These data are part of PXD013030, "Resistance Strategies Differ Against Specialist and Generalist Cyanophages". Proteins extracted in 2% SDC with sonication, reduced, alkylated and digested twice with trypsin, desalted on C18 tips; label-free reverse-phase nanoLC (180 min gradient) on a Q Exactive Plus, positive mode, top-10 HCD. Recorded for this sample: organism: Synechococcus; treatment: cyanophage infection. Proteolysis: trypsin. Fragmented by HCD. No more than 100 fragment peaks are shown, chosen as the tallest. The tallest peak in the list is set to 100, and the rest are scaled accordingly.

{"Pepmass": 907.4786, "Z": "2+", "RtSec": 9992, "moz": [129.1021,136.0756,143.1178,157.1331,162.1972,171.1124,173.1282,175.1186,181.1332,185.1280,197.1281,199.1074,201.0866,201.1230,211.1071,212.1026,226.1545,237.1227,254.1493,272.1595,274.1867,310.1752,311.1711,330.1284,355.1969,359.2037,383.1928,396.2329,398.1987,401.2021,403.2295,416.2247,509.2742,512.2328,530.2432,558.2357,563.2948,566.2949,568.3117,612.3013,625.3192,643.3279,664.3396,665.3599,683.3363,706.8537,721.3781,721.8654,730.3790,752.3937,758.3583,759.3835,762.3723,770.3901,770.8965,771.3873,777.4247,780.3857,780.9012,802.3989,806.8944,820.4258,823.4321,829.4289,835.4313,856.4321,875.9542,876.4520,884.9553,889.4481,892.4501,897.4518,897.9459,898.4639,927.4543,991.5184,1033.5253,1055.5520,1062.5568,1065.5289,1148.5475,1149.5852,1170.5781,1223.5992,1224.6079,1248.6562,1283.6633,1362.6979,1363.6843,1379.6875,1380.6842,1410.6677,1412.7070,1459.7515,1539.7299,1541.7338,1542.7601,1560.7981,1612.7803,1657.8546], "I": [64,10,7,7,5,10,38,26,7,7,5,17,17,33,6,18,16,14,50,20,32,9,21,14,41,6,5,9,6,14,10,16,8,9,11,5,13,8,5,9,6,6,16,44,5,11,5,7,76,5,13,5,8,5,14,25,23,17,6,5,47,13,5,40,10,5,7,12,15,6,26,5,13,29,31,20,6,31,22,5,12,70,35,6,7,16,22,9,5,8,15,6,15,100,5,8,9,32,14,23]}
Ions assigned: 175.1186 is y1+ +R | 359.2037 is y3+ +PS | 416.2247 is y4+ +G | 563.2948 is y5+ +F | 664.3396 is y6+ +T | 777.4247 is y7+ +L | 892.4501 is y8+ +D | 991.5184 is y9+ +V | 1062.5568 is y10+ +A | 1149.5852 is y11+ +S | 1248.6562 is y12+ +V | 1362.6979 is y13+ +N | 1459.7515 is y14+ +P | 730.3790 is y14++ | 1560.7981 is y15+ +T | 780.9012 is y15++ | 1657.8546 is y16+ +P | 829.4289 is y16++ | 254.1493 is b2+ +[+57.0215]-VP | 355.1969 is b3+ +T | 566.2949 is b5+ +PN | 665.3599 is b6+ +V | 752.3937 is b7+ +S | 823.4321 is b8+ +A | 721.3781 is y14-H2O++ | 721.8654 is y14-NH3++ | 820.4258 is y16-H2O++ | 129.1021 is a1+ | 226.1545 is a2+ | 898.4639 is prec-H2O++ | 143.1178 is internal AV-CO | 171.1124 is internal AV | 199.1074 is internal PT | 212.1026 is internal PN | 311.1711 is internal PNV | 509.2742 is internal PTPNV | 568.3117 is internal PNVSAV
Candidate peptides:
1. [+57.0215]-VPTPNVSAVDLTFGPSR (more likely than not, 80%)
Measured neutral mass: 1812.943 Da